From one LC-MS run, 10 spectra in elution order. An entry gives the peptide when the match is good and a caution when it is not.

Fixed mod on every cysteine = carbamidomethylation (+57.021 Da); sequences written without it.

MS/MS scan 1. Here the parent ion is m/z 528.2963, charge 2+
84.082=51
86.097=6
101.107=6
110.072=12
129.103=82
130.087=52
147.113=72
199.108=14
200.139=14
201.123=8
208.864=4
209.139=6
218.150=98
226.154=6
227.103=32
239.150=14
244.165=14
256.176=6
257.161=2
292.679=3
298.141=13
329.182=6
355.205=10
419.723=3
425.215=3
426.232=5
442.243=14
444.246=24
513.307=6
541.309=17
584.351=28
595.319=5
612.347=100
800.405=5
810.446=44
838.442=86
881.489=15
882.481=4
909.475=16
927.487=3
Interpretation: VRGEVAPEAK (prob. 99%)
Protein's organism: Felis catus
Interpreted peaks: 612.347 b6 | 218.150 y2 | 838.442 b8 | 129.103 y1-18 | 147.113 y1 | 130.087 y1-17 | 84.082 imm(K-17) | 810.446 a8 | 227.103 int. PE | 584.351 a6 | 444.246 y4 | 541.309 b5 | 909.475 b9 | 881.489 a9 | 200.139 y2-18 | 442.243 b4 | 239.150 b2-17 | 199.108 int. PE-28 | 298.141 int. APE | 355.205 b7(2+) | 201.123 y2-17 | 256.176 b2 | 329.182 y3-18 | 101.107 imm(K) | 426.232 y4-18 | 595.319 b6-17 | 425.215 b4-17 | 419.723 b8(2+)

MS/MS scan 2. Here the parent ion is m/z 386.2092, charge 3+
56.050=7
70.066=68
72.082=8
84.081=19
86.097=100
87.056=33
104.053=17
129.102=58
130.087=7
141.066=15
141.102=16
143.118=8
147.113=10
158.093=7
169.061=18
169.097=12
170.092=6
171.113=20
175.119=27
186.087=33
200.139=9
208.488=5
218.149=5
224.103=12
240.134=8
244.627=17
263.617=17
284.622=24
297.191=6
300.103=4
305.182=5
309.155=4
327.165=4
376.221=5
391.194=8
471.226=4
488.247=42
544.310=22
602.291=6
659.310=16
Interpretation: ANMPAKPAASAK (prob. 99%)
Protein's organism: Felis catus
Interpreted peaks: 70.066 imm(P) | 129.102 y1-18 | 87.056 imm(N) | 186.087 b2 | 544.310 y6 | 84.081 imm(K-17) | 169.061 b2-17 | 104.053 imm(M) | 147.113 y1 | 200.139 y2-18 | 240.134 int. PAA | 158.093 a2 | 130.087 y1-17 | 297.191 int. PAK | 305.182 y3 | 376.221 y4 | 218.149 y2 | 327.165 int. PAAS | 300.103 b3-17
Likely also present: LGNPTDR, 2+, precursor 386.70. Ions: 171.113 b2 | 175.119 y1 | 391.194 y3 | 488.247 y4 | 602.291 y5 | 659.310 y6

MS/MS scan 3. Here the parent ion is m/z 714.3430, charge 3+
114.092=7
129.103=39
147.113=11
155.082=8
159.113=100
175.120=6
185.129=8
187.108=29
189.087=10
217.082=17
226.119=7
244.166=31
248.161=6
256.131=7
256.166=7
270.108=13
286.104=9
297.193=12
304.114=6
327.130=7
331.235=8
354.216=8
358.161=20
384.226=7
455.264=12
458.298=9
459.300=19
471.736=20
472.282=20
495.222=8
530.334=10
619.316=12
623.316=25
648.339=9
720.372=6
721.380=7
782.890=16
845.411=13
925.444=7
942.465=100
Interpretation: SVSESSPGDGPAKPPEGSTGAAR (prob. 90%)
Protein's organism: Felis catus
Interpreted peaks: 159.113 a2 | 942.465 y10 | 187.108 b2 | 471.736 y10(2+) | 217.082 int. SE | 782.890 y17(2+) | 845.411 y9 | 270.108 int. PGD | 297.193 int. PAK | 619.316 y7 | 189.087 int. ST | 286.104 int. SES-18 | 648.339 y14(2+) | 354.216 int. GPAK | 495.222 int. PGDGPA | 155.082 int. PG | 226.119 int. GPA | 256.131 b3-18 | 327.130 int. PGDG | 925.444 y10-17 | 175.120 y1 | 304.114 int. SES

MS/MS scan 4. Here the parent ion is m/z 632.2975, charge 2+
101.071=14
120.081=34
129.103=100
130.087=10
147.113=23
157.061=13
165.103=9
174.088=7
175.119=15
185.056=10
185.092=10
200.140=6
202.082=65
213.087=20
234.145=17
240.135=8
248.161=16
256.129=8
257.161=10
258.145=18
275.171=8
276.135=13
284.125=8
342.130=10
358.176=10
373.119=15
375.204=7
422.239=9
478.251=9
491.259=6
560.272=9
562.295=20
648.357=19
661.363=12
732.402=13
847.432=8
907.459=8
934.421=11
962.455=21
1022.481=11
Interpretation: GSPDCVGLTETK (prob. 99%)
Protein's organism: Felis catus
Interpreted peaks: 129.103 y1-18 | 147.113 y1 | 648.357 y6 | 248.161 y2 | 1022.481 y9 | 130.087 y1-17 | 560.272 y10(2+) | 478.251 y4 | 907.459 y8

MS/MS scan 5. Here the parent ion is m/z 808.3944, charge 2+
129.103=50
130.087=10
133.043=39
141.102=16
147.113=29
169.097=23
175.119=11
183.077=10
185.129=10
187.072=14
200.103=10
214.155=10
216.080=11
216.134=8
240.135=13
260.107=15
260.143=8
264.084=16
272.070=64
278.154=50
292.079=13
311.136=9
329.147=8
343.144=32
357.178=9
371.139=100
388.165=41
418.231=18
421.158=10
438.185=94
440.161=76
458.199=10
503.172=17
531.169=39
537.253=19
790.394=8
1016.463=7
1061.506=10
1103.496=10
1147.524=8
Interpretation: LAAQESGEAEDVSGPR (prob. 90%)
Protein's organism: Felis catus
Interpreted peaks: 175.119 y1 | 1103.496 y11 | 185.129 b2 | 1016.463 y10

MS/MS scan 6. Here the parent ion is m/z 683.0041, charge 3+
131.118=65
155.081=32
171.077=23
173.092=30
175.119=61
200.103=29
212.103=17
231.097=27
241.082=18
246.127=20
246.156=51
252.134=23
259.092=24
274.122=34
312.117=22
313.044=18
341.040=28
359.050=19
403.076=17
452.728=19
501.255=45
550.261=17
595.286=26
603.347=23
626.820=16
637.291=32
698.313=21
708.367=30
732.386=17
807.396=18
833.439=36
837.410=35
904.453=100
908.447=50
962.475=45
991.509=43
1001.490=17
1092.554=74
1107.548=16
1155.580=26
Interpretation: STGGPPGSGPPPGPPGLSSGSGSR (prob. 90%)
Protein's organism: Felis catus
Interpreted peaks: 904.453 y10 | 175.119 y1 | 501.255 y11(2+) | 637.291 y7 | 1155.580 y13 | 171.077 b2-18 | 252.134 int. GPP | 698.313 b9 | 452.728 y10(2+) | 807.396 y9 | 550.261 y6 | 212.103 int. GGP | 626.820 y14(2+)
Likely also present: EEAQAEIEQYR, 2+, precursor 683.33. Ions: 259.092 b2 | 595.286 y4 | 708.367 y5 | 837.410 y6 | 908.447 y7 | 1107.548 y9

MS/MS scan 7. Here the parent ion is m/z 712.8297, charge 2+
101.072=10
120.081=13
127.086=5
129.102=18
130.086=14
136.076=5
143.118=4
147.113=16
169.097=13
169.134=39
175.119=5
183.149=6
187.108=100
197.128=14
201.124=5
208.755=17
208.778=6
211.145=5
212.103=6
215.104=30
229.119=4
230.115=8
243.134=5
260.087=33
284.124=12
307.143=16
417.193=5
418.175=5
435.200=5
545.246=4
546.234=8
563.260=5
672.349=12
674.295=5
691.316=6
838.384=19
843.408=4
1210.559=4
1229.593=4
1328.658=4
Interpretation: DVSGDIFQQQCK (prob. 99%)
Protein's organism: Felis catus
Interpreted peaks: 187.108 a2 | 260.087 int. SGD | 215.104 b2 | 838.384 y6 | 129.102 y1-18 | 307.143 y2 | 147.113 y1 | 130.086 y1-17 | 120.081 imm(F) | 284.124 b3-18 | 101.072 imm(Q) | 546.234 y4-17 | 691.316 y5 | 563.260 y4 | 201.124 int. DI-28 | 418.175 y3-17 | 417.193 y3-18 | 674.295 y5-17 | 435.200 y3 | 1210.559 y10 | 229.119 int. DI | 545.246 y4-18

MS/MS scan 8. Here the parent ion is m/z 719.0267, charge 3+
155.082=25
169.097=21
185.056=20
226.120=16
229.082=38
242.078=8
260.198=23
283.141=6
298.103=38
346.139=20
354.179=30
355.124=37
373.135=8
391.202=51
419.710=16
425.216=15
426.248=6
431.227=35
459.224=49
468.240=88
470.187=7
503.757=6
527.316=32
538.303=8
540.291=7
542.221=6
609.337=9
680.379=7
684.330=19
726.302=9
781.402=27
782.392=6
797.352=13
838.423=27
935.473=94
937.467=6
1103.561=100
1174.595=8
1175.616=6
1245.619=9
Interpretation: (+42.01)-ADSGPAGGAALAAPAPGPGSGGPGPR (prob. 99%)
Protein's organism: Felis catus
Interpreted peaks: 1103.561 y13 | 935.473 y11 | 468.240 y11(2+) | 391.202 y9(2+) | 459.224 y11-18(2+) | 298.103 b3-18 | 229.082 b2 | 355.124 b4-18 | 354.179 int. PAGGA | 838.423 y10 | 781.402 y9 | 155.082 int. GP | 169.097 int. PA | 684.330 y8 | 419.710 y10(2+) | 226.120 int. GPA | 425.216 int. PAGGAA | 797.352 b10 | 726.302 b9 | 1245.619 y15 | 1174.595 y14 | 373.135 b4 | 470.187 b5 | 540.291 y6 | 283.141 int. GPAG | 503.757 y12(2+) | 426.248 y4

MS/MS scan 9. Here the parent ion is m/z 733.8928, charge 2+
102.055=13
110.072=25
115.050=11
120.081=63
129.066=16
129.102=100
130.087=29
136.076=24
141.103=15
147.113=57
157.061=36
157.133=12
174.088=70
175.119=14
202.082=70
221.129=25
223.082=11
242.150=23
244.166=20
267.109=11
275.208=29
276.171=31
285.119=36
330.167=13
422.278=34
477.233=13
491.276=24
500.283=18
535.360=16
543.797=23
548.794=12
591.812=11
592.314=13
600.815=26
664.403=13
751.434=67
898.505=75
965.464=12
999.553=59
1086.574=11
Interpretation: LQFIADHCPPLR (prob. 55%) or something unlisted (prob. 45%)
Interpreted peaks: 120.081 imm(F) | 110.072 imm(H) | 242.150 b2 | 175.119 y1 | 965.464 y8

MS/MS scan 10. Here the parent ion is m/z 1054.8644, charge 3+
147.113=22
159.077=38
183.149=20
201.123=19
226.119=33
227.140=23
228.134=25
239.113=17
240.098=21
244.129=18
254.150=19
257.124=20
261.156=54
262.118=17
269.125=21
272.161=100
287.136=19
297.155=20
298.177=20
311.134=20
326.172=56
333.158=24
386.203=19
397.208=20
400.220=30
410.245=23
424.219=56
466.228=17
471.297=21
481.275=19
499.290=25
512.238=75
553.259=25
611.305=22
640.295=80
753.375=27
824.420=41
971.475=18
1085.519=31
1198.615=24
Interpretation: SALVGAPLDADVNEEGVQQALNFALSEYNK (prob. 90%)
Protein's organism: Felis catus
Interpreted peaks: 272.161 b3 | 640.295 y5 | 512.238 int. PLDAD | 424.219 y3 | 326.172 int. PLD | 261.156 y2 | 824.420 y7 | 159.077 b2 | 226.119 int. GAP | 1085.519 y9 | 753.375 y6 | 499.290 b6 | 553.259 y4 | 228.134 int. VQ | 1198.615 y10 | 333.158 int. NFA | 410.245 b5-18 | 147.113 y1 | 611.305 int. PLDADV | 471.297 a6 | 397.208 int. APLD | 257.124 int. QQ | 201.123 int. LS | 254.150 b3-18 | 481.275 b6-18 | 971.475 y8 | 244.129 y2-17 | 262.118 int. NF

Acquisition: Sample species: Felis catus. Resource study building a PeptideAtlas of the domestic cat proteome from immortalized feline cell lines, several tissues and serum using DDA proteomics. Tissues come from a single healthy cat, acquired as technical replicate runs; the aim is identification coverage, not comparison between groups. Tissue homogenized in 8 M urea, reduced (TCEP), alkylated (iodoacetamide), trypsin digested, C18 cleaned; nanoLC DDA on Q Exactive HF, mostly 4 h gradients, three replicate runs per tissue. Experimental condition: material: brain tissue; health: healthy. Proteolysis: trypsin. MS2 spectra: HCD, acquired on Q Exactive HF.